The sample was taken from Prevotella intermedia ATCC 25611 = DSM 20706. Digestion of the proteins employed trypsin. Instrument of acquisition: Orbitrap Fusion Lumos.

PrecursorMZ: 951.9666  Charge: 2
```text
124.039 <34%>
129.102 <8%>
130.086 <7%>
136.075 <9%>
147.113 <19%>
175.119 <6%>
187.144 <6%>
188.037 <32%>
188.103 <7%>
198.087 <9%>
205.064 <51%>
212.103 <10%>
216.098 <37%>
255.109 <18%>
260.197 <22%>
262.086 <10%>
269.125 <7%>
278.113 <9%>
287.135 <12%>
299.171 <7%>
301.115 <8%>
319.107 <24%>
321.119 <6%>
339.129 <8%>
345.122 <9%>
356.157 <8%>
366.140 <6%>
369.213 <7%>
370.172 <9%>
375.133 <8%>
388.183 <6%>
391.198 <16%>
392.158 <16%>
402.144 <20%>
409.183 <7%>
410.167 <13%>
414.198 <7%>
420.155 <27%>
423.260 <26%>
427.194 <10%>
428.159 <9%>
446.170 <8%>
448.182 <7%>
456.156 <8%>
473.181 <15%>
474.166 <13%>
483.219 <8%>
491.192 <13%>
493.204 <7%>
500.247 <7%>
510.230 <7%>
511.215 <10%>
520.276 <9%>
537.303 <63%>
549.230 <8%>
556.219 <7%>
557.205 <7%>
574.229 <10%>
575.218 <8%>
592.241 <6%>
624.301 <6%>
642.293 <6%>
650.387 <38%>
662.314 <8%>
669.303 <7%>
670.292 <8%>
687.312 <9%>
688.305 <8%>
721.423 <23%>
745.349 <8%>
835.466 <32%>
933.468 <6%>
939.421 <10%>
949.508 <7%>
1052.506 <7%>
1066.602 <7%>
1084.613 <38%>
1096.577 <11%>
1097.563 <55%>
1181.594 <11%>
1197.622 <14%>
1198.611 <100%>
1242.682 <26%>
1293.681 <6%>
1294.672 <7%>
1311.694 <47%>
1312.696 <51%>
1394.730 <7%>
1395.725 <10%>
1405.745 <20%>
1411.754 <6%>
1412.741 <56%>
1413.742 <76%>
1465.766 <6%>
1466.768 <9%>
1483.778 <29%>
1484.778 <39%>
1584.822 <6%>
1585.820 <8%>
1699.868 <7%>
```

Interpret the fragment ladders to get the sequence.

The precursor ion at m/z 951.9666 carries charge 2+, so its neutral mass is 1901.919 Da.

y ions, from the C-terminus, starting at water plus a proton (19.018):
y1 147.113: +128.095 = K
y2 260.197: +113.084 = L/I
y3 423.260: +163.063 = Y
y4 537.303: +114.043 = N
y5 650.387: +113.084 = L/I
y6 721.423: +71.036 = A
y7 835.466: +114.043 = N
y9 1097.563: +262.097 = perhaps D + F, or M + M (order unknown)
y10 1198.611: +101.048 = T
y11 1311.694: +113.083 = L/I
y12 1412.741: +101.047 = T
y13 1483.778: +71.037 = A
y14 1584.822: +101.044 = T
From the final y ion to the full peptide (MH+): 318.10 = a gap (residues unknown)

We read the b series from the N-terminus, starting from a proton (1.007):
b2 205.064: +204.057 = perhaps G + M(+15.99) (order unknown)
b3 319.107: +114.043 = N
b4 420.155: +101.048 = T
b5 491.192: +71.037 = A
b6 592.241: +101.049 = T

So far the sequence reads {204.057}NTATLT{262.097}NALNYLK, with masses in place of the unread parts. Read L as L or I.

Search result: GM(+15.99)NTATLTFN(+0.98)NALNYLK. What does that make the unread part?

204.057: GM(+15.99), 204.057 by calculation
262.097: FN(+0.98), 262.095 by calculation
Whole peptide: calculated 1901.919 Da, measured 1901.919.

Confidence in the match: 95%
Identified fragments:
129.10	y1-H2O
130.09	y1-NH3
136.08	imm Y
147.11	y1
188.10	int NT-CO
198.09	int NT-H2O
205.06	b2
216.10	int NT
255.11	b3-CH4SO
260.20	y2
262.09	int M(+15.99)N
269.13	int NTA-H2O
278.11	int NY
287.14	int NTA
299.17	int NAL
301.12	int N(+0.98)NA
319.11	b3
356.16	b4-CH4SO
388.18	int NTAT
391.20	int LNY
392.16	a4
402.14	b4-H2O
414.20	int N(+0.98)NAL
420.16	b4
423.26	y3
427.19	b5-CH4SO
448.18	int FN(+0.98)NA
473.18	b5-H2O
474.17	b5-NH3
491.19	b5
520.28	y4-NH3
537.30	y4
574.23	b6-H2O
575.22	b6-NH3
592.24	b6
650.39	y5
687.31	b7-H2O
721.42	y6
835.47	y7
933.47	y8-NH3
1097.56	y9
1198.61	y10
1293.68	y11-H2O
1294.67	y11-NH3
1311.69	y11
1312.70	y11 isotope
1394.73	y12-H2O
1395.73	y12-NH3
1412.74	y12
1413.74	y12 isotope
1465.77	y13-H2O
1466.77	y13-H2O isotope
1483.78	y13
1484.78	y13 isotope
1584.82	y14
1585.82	y14 isotope